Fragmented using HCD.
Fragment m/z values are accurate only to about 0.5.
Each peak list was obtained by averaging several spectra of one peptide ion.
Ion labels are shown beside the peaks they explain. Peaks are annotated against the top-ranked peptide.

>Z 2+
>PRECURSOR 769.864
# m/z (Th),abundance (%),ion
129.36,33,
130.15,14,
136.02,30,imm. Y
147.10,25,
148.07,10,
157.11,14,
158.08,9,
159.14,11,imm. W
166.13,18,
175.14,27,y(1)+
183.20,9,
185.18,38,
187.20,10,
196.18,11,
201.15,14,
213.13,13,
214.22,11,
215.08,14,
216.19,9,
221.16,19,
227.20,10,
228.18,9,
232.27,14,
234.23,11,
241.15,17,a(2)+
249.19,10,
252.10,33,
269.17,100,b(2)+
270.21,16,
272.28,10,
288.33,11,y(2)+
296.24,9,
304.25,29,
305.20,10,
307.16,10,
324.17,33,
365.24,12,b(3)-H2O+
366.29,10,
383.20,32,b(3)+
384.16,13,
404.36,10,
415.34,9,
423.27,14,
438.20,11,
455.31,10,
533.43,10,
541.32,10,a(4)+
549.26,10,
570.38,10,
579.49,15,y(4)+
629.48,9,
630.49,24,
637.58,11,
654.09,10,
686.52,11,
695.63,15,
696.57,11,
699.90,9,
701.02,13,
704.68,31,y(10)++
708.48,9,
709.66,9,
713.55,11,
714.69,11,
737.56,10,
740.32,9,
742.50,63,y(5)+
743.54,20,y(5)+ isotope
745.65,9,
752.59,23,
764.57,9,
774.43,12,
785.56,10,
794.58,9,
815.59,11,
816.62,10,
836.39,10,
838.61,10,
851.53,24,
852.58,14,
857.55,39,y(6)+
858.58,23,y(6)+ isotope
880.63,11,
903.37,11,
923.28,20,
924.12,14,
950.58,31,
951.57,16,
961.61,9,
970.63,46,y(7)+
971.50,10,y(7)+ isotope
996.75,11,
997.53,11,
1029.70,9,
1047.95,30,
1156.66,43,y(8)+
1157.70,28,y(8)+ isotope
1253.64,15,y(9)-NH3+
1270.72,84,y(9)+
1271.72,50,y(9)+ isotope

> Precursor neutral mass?
1537.713 Da, calculated as (m/z − 1.00728) × 2.

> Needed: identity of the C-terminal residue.
Arginine, i.e. R.

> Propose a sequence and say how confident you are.
MHNWLDYYQLR, 99%

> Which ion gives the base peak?
Identity of m/z 269.17: b(2)+ - the first 2 residues (MH), charge 1+.

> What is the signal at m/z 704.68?
m/z 704.68 is labelled y(10)++, which refers to the last 10 residues (HNWLDYYQLR), charge 2+.